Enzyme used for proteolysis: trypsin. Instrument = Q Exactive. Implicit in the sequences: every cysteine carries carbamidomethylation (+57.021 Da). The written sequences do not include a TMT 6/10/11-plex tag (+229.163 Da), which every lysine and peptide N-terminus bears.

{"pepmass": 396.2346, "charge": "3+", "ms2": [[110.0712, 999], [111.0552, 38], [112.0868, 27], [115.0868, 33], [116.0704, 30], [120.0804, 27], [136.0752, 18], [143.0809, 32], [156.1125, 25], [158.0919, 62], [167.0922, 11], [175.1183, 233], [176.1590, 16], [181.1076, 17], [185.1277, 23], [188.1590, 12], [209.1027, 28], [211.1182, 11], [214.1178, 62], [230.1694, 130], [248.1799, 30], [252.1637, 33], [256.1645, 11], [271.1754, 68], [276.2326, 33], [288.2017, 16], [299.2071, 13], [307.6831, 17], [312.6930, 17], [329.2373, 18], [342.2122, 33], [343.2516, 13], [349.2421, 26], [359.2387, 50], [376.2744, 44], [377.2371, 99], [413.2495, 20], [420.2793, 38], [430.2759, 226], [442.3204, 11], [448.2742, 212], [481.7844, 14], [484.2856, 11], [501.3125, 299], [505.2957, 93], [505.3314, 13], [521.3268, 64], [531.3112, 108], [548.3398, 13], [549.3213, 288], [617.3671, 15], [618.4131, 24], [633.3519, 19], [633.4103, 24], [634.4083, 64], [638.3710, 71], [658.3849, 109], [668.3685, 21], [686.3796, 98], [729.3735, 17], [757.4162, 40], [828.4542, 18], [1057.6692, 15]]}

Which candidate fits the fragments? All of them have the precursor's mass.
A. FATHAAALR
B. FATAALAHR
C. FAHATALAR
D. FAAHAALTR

A, that is, FATHAAALR.

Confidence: secure, 99%
Peak labels: 175.1183 is y1 | 288.2017 is y2 | 359.2387 is y3 | 430.2759 is y4 | 501.3125 is y5 | 638.3710 is y6 | 377.2371 is b1 | 448.2742 is b2 | 549.3213 is b3 | 686.3796 is b4 | 757.4162 is b5 | 828.4542 is b6 | 158.0919 is y1-NH3 | 271.1754 is y2-NH3 | 342.2122 is y3-NH3 | 413.2495 is y4-NH3 | 484.2856 is y5-NH3 | 531.3112 is b3-H2O | 668.3685 is b4-H2O | 349.2421 is a1 | 420.2793 is a2 | 521.3268 is a3 | 658.3849 is a4 | 115.0868 is internal AA-CO | 143.0809 is internal AA | 181.1076 is internal HA-CO | 185.1277 is internal AL | 209.1027 is internal HA | 214.1178 is internal AAA | 256.1645 is internal AAL | 110.0712 is imm. H | 112.0868 is imm. R-NH3 | 120.0804 is imm. F | 230.1694 is cleaved tag